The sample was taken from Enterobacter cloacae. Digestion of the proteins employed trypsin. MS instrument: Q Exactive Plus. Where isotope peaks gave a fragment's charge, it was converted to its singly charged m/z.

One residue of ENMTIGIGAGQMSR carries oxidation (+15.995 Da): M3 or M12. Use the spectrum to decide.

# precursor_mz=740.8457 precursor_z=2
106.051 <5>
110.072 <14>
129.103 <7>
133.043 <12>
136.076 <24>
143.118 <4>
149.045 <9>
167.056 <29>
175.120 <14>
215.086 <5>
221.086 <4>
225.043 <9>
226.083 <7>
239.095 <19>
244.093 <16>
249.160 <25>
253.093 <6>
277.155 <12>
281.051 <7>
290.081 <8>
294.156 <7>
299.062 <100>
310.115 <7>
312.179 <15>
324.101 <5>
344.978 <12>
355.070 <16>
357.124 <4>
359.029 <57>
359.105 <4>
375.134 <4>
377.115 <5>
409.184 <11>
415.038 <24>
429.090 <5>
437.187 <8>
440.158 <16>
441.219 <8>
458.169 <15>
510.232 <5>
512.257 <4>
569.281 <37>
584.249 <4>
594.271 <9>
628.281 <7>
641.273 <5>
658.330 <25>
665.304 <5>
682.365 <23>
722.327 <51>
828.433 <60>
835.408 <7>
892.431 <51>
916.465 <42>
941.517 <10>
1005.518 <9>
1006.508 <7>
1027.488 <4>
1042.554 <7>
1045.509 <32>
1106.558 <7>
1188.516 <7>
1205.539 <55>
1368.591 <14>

Agreement with y3 at 409.184, y7 at 722.327 and y9 at 892.431 is found for M12 but not for M3. It sits on M12: ENMTIGIGAGQM[+15.9949]SR.

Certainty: 99%
Fragment assignments:
mz,ion
175.12,y1
226.08,b2-H2O
244.09,b2
357.12,b3-H2O
375.13,b3
409.18,y3
458.17,b4-H2O
594.27,y5
628.28,b6-H2O
658.33,y7-CH4SO
665.30,y6
722.33,y7
828.43,y9-CH4SO
835.41,y8
892.43,y9
941.52,y10-CH4SO
1005.52,y10
1106.56,y11